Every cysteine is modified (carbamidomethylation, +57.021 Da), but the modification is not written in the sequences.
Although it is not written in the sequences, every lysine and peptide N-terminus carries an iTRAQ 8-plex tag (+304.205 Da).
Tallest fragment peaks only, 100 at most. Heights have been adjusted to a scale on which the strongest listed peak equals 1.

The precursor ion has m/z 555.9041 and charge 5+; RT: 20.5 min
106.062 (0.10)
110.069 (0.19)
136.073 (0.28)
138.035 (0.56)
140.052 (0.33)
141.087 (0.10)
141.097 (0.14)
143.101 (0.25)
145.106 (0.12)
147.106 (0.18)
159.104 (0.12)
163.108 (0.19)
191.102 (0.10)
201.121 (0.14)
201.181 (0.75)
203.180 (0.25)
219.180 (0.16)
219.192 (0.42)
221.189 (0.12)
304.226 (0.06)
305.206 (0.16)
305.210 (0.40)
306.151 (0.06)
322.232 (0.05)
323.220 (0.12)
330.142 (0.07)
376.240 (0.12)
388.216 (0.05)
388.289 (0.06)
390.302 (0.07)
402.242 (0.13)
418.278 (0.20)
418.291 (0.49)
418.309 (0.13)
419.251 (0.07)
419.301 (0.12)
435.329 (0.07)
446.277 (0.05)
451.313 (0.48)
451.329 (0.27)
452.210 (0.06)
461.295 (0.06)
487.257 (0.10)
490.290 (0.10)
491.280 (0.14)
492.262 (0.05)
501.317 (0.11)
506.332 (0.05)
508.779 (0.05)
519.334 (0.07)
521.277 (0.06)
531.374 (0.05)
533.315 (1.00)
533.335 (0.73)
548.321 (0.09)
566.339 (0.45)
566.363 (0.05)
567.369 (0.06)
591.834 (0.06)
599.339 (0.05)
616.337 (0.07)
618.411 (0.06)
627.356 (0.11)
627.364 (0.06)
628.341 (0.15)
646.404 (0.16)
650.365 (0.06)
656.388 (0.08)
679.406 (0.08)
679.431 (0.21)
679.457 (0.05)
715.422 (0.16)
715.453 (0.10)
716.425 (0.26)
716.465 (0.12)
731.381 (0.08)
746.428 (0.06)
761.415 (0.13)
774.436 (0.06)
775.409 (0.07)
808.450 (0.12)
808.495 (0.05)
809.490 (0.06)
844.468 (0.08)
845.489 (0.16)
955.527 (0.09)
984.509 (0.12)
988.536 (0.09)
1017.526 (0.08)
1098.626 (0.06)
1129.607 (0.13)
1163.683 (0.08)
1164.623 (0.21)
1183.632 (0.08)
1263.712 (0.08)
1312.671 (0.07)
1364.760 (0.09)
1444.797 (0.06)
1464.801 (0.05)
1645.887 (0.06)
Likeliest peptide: AN(+0.98)HFPTPLEVSNKDDVAVGR
Estimated probability: 0.90
Mods: deamidation on N2
Elemental formula: C108[13C]14H195N33[15N]2O38
Error: +1.0 ppm
Intensity explained: 11%
Bonds covered: 12 of 19
What each peak is:
Imm-H 110.069
y4 402.242
b6 2+ 487.257
b2 491.280
y5 501.317
y6 616.337
b3 628.341
y7 731.381
b4 775.409
y13-H2O 2+ 844.468
b15-NH3 2+ 1129.607
y8 1163.683
b8 1183.632
b9 1312.671
y10 1364.760

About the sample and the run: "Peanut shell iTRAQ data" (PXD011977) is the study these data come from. The sample under study is from Arachis hypogaea. Sample conditions: run type: fraction series; material: shell; extract: high-pH reversed-phase peptide fraction; itraq channels: mixed treatment conditions. The protease here was trypsin. Spectrometer: TripleTOF 5600.